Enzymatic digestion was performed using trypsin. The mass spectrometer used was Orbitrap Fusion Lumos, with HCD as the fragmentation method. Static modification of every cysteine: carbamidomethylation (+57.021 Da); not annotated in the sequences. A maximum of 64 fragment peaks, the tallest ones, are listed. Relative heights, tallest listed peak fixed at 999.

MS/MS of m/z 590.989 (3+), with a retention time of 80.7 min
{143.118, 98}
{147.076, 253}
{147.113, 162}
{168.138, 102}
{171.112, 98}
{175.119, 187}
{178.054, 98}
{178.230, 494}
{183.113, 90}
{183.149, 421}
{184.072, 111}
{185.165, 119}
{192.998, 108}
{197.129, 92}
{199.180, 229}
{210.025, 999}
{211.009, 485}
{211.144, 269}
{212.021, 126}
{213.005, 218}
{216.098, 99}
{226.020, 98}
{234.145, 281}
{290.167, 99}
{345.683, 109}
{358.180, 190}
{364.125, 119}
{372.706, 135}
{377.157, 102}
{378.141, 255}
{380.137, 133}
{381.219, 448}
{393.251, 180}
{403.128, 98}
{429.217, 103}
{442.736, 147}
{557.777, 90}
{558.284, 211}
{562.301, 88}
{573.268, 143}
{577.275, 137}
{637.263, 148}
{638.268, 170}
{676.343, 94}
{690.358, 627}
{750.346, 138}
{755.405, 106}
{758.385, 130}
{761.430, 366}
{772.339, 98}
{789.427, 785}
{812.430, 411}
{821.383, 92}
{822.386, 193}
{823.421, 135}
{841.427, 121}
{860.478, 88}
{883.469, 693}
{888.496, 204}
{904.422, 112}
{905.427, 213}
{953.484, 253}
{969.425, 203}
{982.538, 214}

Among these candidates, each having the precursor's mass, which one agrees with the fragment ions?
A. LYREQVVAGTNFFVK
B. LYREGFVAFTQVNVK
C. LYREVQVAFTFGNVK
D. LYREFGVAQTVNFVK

A, sequence LYREQVVAGTNFFVK. How many b and y ions does each candidate match? 12 for A, 2 for B, 7 for C and 4 for D.

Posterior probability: 99%
Identified fragments:
m/z 147.113: y1
m/z 393.251: y3
m/z 197.129: y3++
m/z 755.405: y6
m/z 812.430: y7
m/z 883.469: y8
m/z 982.538: y9
m/z 562.301: b4
m/z 690.358: b5
m/z 345.683: b5++
m/z 789.427: b6
m/z 888.496: b7
m/z 761.430: a6
m/z 577.275: int(YREQ)